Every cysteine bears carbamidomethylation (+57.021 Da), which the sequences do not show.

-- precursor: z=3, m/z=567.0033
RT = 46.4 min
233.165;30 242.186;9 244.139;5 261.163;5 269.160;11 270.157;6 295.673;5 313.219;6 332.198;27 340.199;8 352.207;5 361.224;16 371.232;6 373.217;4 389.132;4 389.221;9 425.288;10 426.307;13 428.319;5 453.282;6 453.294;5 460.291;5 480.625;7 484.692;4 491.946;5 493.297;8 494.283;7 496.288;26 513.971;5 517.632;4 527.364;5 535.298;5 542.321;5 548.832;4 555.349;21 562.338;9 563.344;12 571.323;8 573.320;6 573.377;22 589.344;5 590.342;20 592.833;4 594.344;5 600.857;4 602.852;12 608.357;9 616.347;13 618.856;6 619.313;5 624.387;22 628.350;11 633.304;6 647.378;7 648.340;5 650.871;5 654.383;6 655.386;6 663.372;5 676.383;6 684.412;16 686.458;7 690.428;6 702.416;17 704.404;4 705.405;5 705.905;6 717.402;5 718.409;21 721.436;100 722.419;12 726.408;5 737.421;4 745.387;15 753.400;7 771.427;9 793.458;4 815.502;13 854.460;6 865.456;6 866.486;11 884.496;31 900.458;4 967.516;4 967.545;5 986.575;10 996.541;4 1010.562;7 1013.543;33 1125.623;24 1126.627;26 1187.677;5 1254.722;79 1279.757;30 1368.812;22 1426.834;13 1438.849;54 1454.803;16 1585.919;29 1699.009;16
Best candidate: LFALKIEYPKNIHL, 0.99
Chemical formula: C83H131N19O19 | Theoretical neutral mass: 1697.9869 Da | Explained intensity: 53%
Annotation: [(721.436, "y(6)+"), (1254.722, "y(10)+"), (1438.849, "y(12)+"), (1013.543, "y(8)+"), (884.496, "y(7)+"), (233.165, "a(2)+"), (1585.919, "y(13)+"), (332.198, "b(3)+"), (496.288, "y(4)+"), (1126.627, "y(9)+"), (624.387, "y(5)+"), (573.377, "b(5)+"), (590.342, "int(PKNIH)"), (684.412, "y(11)++"), (361.224, "y(6)++"), (815.502, "b(7)+"), (426.307, "int(ALKI)"), (269.160, "y(2)+"), (242.186, "int(LK)"), (389.221, "int(YPK)"), (340.199, "int(PKN)"), (686.458, "b(6)+"), (453.282, "int(PKNI)"), (618.856, "y(10)-H2O++"), (371.232, "int(KIE)"), (261.163, "b(2)+"), (650.871, "b(11)-NH3++"), (460.291, "int(FALK)"), (704.404, "y(6)-NH3+"), (793.458, "y(13)++")]

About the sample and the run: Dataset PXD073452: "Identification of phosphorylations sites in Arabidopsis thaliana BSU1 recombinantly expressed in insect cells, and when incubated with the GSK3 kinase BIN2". The biological material was derived from Arabidopsis thaliana. Proteins were subjected to digestion with chymotrypsin.